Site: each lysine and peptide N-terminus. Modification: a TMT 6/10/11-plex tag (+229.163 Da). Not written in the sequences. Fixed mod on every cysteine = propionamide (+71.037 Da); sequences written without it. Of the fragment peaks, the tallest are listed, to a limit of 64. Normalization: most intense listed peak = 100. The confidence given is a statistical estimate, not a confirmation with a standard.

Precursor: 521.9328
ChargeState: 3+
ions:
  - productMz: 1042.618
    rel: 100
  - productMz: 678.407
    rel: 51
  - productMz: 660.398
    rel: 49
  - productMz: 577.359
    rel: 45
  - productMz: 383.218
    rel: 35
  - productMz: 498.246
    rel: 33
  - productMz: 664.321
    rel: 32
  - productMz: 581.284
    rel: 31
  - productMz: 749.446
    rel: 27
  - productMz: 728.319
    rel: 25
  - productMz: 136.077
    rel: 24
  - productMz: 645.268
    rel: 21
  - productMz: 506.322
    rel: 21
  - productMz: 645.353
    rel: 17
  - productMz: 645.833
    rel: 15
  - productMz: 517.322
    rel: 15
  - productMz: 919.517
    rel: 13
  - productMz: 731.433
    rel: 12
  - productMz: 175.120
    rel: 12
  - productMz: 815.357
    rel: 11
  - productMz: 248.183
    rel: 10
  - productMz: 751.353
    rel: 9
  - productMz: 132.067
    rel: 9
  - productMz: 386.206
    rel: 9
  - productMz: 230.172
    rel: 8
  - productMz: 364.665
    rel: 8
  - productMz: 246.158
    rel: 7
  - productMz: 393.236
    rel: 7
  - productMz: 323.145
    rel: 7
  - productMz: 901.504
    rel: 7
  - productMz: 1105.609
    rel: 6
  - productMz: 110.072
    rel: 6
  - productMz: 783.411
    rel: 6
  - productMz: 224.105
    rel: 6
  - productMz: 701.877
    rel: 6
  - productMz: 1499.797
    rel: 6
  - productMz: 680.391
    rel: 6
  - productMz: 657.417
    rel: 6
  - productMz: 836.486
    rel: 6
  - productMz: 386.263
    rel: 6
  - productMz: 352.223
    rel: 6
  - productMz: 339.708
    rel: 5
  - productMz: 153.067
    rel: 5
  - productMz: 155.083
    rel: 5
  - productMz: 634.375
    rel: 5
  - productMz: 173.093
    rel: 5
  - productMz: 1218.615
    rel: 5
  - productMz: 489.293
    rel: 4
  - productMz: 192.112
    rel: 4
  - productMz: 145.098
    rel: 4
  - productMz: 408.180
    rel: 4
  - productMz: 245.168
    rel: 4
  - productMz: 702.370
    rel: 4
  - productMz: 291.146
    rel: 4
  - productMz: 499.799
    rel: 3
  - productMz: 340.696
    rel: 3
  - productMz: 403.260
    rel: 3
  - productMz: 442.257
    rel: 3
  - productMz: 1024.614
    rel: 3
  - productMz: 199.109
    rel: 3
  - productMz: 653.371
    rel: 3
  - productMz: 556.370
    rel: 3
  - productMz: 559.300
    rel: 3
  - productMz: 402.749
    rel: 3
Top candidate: YLATAST(-18.01)M(+15.99)DHAR (90%)
Modified residues: dehydration on T7 and oxidation on M8
Elemental formula: C64[13C]4H107N18[15N]O21S
Calculated monoisotopic mass: 1562.7714 Da
Precursor mass error: +3.3 ppm
Explained intensity: 62%
Bond coverage: 11 of 11
From protein: Myelin basic protein (Mbp, P04370)
Residues: 146-157
Species: Mus musculus
Observed mass: 1562.777 Da
Stretches of unproven order: none
Fragment assignments: {"b4": 678.41, "b4-H2O": 660.40, "b3": 577.36, "y3": 383.22, "y4": 498.25, "y6-CH4SO": 664.32, "y5-CH4SO": 581.28, "b5": 749.45, "y6": 728.32, "imm(Y)": 136.08, "b2": 506.32, "b7": 919.52, "b5-H2O": 731.43, "y1": 175.12, "y7": 815.36, "y7-CH4SO": 751.35, "cleaved tag": 230.17, "y6^2+": 364.67, "y2": 246.16, "b1": 393.24, "y5^2+": 323.15, "b7-H2O": 901.50, "imm(H)": 110.07, "b6": 836.49, "int. AT-H2O": 155.08, "int. AT": 173.09, "y3^2+": 192.11, "int. AT-CO": 145.10, "y7^2+": 408.18, "y5-CH4SO^2+": 291.15}

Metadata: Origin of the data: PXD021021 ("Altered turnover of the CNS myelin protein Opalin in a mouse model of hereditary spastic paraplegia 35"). The sample was obtained from Mus musculus. The study asks how loss of fatty acid 2-hydroxylase (FA2H), the cause of spastic paraplegia 35, changes the protein make-up of central nervous system myelin. Brain myelin from wild-type and FA2H knockout mice aged 6, 13 and 17 months was compared by TMT-labelled quantitative proteomics. The sample: material: brain myelin; mixed conditions: wild type and FA2H knockout at 6, 13 and 17 months. Enzyme: trypsin. Source instrument: LTQ Orbitrap Velos. These are deconvoluted peaks, so an ion of higher charge, the precursor included, can appear at its 1+ m/z.